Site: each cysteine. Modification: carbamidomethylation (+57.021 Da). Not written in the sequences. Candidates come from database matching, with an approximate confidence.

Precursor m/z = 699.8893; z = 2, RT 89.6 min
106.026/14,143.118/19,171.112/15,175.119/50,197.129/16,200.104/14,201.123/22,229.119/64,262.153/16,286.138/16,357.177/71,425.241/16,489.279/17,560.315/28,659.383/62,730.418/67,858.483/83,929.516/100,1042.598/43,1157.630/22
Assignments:
929.516 → y9
858.483 → y8
357.177 → b4
730.418 → y7
229.119 → internal ID
659.383 → y6
175.119 → y1
1042.598 → y10
560.315 → y5
1157.630 → y11
201.123 → internal ID-CO
143.118 → internal GI-CO
489.279 → y4
286.138 → internal GID
262.153 → y2
171.112 → internal GI
200.104 → internal AQ
ID: AGIDLAQAVAQVSR (99%)
Chemical formula: C59H103N19O20; Precursor error: +1.0 ppm; Share of listed intensity explained: 94%; Backbone bonds with an ion: 10 of 13; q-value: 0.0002; Measured neutral mass: 1397.764 Da; Order not shown by the fragments: A1-I3, Q11-V12

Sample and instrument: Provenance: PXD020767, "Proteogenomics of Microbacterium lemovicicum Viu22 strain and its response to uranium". Sample origin: Microbacterium sp. LEw-1055. Proteins separated by SDS-PAGE, bands sliced and digested with trypsin; peptides analysed by nanoLC-MS/MS on a Q Exactive HF with a 180-min gradient. Sample details: strain: Viu22. Digestion protease: trypsin. Instrument | Q Exactive HF.